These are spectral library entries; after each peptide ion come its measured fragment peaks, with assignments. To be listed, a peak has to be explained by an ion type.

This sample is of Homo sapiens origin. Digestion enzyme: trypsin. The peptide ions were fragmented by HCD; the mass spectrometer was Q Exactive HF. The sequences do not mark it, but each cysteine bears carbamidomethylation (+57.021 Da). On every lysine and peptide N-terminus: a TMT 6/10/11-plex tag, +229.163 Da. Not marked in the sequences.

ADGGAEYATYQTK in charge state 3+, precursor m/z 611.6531
136.076	100	imm(Y)
155.081	2	int AT-H2O
173.092	2	int AT
207.113	2	int YA-CO
230.170	20	tag ion
235.108	1	int YA
237.123	10	int TY-CO
247.108	3	int TY-H2O
265.118	2	int TY
273.212	3	a(1)
292.129	3	int YQ
294.189	4	y(3)-H2O^2
301.207	6	b(1)
376.275	23	y(1)
416.234	13	b(2)
459.313	2	y(2)-H2O
473.255	4	b(3)
477.323	34	y(2)
502.282	2	a(4)
530.277	16	b(4)
573.319	10	a(5)
587.371	5	y(3)-H2O
588.355	10	y(3)-NH3
601.314	27	b(5)
605.382	17	y(3)
702.361	15	a(6)
730.356	75	b(6)
750.434	1	y(4)-H2O
768.444	7	y(4)
865.425	6	a(7)
869.493	3	y(5)
893.419	15	b(7)
936.461	1	a(8)
964.456	7	b(8)
1047.494	7	b(9)-H2O
Confidence: confident

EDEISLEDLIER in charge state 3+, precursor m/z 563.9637
112.087	3	imm(R-NH3)
157.108	2	y(1)-H2O
158.092	6	y(1)-NH3
173.128	26	int IS-CO
175.119	41	y(1)
183.113	3	int IS-H2O
199.180	5	int LI-CO
201.123	13	int IS
215.139	7	int EI-CO
227.066	3	int DE-H2O
227.175	2	int LI
229.118	5	int DL
230.170	6	tag ion
243.134	8	int EI
245.077	9	int DE
287.135	9	y(2)-NH3
304.161	12	y(2)
312.155	2	int EIS-H2O
330.166	2	int EIS
331.218	4	a(1)
358.161	13	int DEI
359.212	10	b(1)
400.219	5	y(3)-NH3
417.245	15	y(3)
445.193	3	int DEIS
471.245	2	int LEDL
474.240	68	b(2)
513.303	2	y(4)-NH3
530.330	37	y(4)
575.288	30	a(3)
603.282	100	b(3)
628.330	2	y(5)-NH3
645.356	31	y(5)
688.371	12	a(4)
716.366	22	b(4)
756.388	7	y(6)-H2O
774.399	27	y(6)
785.388	39	b(5)-H2O
803.398	22	b(5)
887.483	10	y(7)
916.482	2	b(6)
956.504	2	y(8)-H2O
974.515	11	y(8)
1160.549	3	b(8)
Confidence: confident

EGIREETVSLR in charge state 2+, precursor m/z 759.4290
112.087	12	imm(R-NH3)
158.092	17	y(1)-NH3
175.119	100	y(1)
230.170	59	tag ion
288.203	9	y(2)
359.212	23	b(1)
416.234	13	b(2)
501.323	10	a(3)
529.318	14	b(3)
575.351	18	y(5)
580.326	33	y(10)^2
606.825	10	b(9)-H2O^2
615.829	12	b(9)^2
668.392	10	b(4)-NH3
704.393	13	y(6)
750.421	18	prec-H2O^2
750.914	78	prec-NH3^2
797.435	12	b(5)-NH3
833.435	10	y(7)
926.477	13	b(6)-NH3
1027.525	18	b(7)-NH3
1142.614	12	y(10)-NH3
1230.653	9	b(9)
Confidence: confident

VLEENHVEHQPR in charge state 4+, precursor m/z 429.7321
110.072	100	imm(H)
112.087	5	imm(R-NH3)
158.092	7	y(1)-NH3
175.119	34	y(1)
209.140	8	int HV-CO
230.170	36	tag ion
237.135	5	int HV
249.098	7	int EH-H2O
252.109	5	int NH
254.161	3	y(2)-H2O
255.145	8	y(2)-NH3
266.125	5	int HQ
267.109	5	int EH
269.148	3	y(4)^2
272.172	36	y(2)
301.244	23	a(1)
329.238	50	b(1)
348.167	5	int HVE-H2O
366.177	6	int HVE
382.220	4	y(3)-H2O
383.204	15	y(6)^2
395.167	3	int EHQ
400.230	11	y(3)
414.328	4	a(2)
442.323	23	b(2)
451.733	2	y(7)^2
467.744	5	b(6)-NH3^2
476.259	8	b(6)^2
520.263	2	y(4)-NH3
537.289	16	y(4)
543.370	5	a(3)
571.365	19	b(3)
648.321	2	y(5)-H2O
649.303	3	y(5)-NH3
666.332	14	y(5)
672.413	3	a(4)
700.408	10	b(4)
765.400	11	y(6)
786.456	4	a(5)
796.440	4	b(5)-H2O
814.451	24	b(5)
934.483	3	b(6)-NH3
951.511	2	b(6)
Confidence: confident